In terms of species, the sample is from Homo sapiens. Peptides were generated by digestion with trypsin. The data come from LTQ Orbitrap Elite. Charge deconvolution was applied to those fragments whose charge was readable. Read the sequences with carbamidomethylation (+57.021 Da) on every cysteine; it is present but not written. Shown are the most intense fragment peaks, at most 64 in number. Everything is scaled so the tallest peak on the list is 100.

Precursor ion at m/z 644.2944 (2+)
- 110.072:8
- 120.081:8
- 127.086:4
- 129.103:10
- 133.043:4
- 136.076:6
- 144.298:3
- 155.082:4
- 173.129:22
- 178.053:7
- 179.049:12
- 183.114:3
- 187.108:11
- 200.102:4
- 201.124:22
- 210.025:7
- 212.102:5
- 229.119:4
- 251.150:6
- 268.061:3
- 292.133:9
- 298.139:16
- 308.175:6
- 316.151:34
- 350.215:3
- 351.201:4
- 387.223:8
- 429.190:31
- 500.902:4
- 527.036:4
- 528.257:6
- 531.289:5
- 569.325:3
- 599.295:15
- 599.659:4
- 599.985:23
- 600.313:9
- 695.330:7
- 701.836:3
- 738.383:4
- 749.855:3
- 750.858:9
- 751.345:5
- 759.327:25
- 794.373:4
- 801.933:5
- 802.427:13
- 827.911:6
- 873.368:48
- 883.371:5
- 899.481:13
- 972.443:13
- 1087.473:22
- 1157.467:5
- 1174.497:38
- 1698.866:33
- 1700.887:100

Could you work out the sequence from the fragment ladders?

Neutral precursor mass: 1286.574 Da, from m/z 644.2944 at charge 2+.

y series, read from the C-terminus, beginning at water plus a proton (19.018):
y1 179.049: +160.031 = C(+57.02)
y2 292.133: +113.084 = L/I
y3 429.190: +137.057 = H
y4 528.257: +99.067 = V
y5 599.295: +71.038 = A
y6 759.327: +160.032 = C(+57.02)
y7 873.368: +114.041 = N
y8 972.443: +99.075 = V
y9 1087.473: +115.030 = D
y10 1174.497: +87.024 = S
From the last y ion to the intact peptide (MH+): 113.08 = L/I

b series, reading in from the N-terminus, initial value a proton (1.007):
b2 201.124: +200.117 = a gap consistent with L/I + S, or T + V
b3 316.151: +115.027 = D

The matched peptide reads ISDVNCAVHLC and has a calculated mass of 1286.575 Da. Telling L from I takes more than these masses.

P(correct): 99%
Peak assignments:
y1: 179.05
y2: 292.13
y3: 429.19
y4: 528.26
y5: 599.30
y6: 759.33
y7: 873.37
y8: 972.44
y9: 1087.47
y10: 1174.50
b2: 201.12
b3: 316.15
y10-NH3: 1157.47
b2-H2O: 183.11
b3-H2O: 298.14
a2: 173.13
internal HL: 251.15
imm. H: 110.07
imm. C(cam): 133.04